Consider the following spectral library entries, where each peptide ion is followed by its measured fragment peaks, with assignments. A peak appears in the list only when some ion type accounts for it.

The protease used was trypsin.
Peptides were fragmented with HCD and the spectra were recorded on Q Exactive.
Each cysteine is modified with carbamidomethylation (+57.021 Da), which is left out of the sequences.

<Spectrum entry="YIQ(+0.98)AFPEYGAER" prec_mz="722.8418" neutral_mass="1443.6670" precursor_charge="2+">
<mzs>102.055 120.081 136.076 158.092 173.092 175.119 191.118 199.108 201.087 215.139 219.113 227.103 243.134 249.160 277.155 292.129 314.171 348.155 390.166 406.197 411.193 432.219 449.241 477.234 484.728 578.257 595.283 803.365 804.351 821.378 968.447 1039.484 1150.519 1168.528</mzs>
<intensities>37 241 899 117 45 164 16 22 150 31 19 69 74 999 355 22 87 75 31 168 99 47 16 100 22 16 160 11 48 997 268 237 51 382</intensities>
<label>"Imm-E" "Imm-F" "Imm-Y" "y1-NH3+" "int(Q(+0.98)A-CO)" "y1+" "int(AF-CO)" "int(PE-CO)" "int(Q(+0.98)A)" "int(IQ(+0.98)-CO)" "int(AF)" "int(PE)" "int(IQ(+0.98))" "a2+" "b2+" "int(YGA)" "int(IQ(+0.98)A)" "int(Q(+0.98)AF)" "int(PEY)" "b3+" "y7++" "y4+" "a4+" "b4+" "y8++" "y5-NH3+" "y5+" "y7-H2O+" "y7-NH3+" "y7+" "y8+" "y9+" "y10-H2O+" "y10+"</label>
</Spectrum>
Assignment confidence: secure, 99%

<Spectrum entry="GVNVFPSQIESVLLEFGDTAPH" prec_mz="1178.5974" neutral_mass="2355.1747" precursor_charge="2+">
<mzs>169.098 186.123 214.118 216.098 235.118 243.134 253.129 271.140 295.139 313.151 324.167 342.213 353.181 361.188 370.208 425.214 426.235 460.221 489.281 500.250 517.275 555.276 597.260 642.309 744.330 855.365 873.370 920.451 925.484 986.456 993.994 1099.539 1198.619 1285.642 1414.677 1527.768 1742.860 1821.904 1822.900 1839.914 1986.972 1987.980</mzs>
<intensities>16 176 108 19 190 23 538 999 42 209 45 329 23 39 497 101 154 28 98 33 100 205 165 28 179 27 169 28 28 166 29 161 39 98 142 109 84 35 97 607 82 132</intensities>
<label>"int(AP)" "int(VN-CO)" "int(VN)" "int(SQ)" "y2-H2O+" "int(IE)" "y2+" "b3+" "int(PSQ-H2O)" "int(PSQ)" "y3+" "a4+" "b4-NH3+" "int(NVF)" "b4+" "y4+" "int(PSQI)" "int(FPSQ)" "a5+" "b5-NH3+" "b5+" "int(PSQIE)" "y6+" "int(PSQIES)" "y7+" "y8-H2O+" "y8+" "y17++" "b9-NH3+" "y9+" "y18++" "y10+" "y11+" "y12+" "y13+" "y14+" "y16+" "y17-H2O+" "y17-NH3+" "y17+" "y18+" "y18+ isotope"</label>
</Spectrum>
Assignment confidence: secure, 99%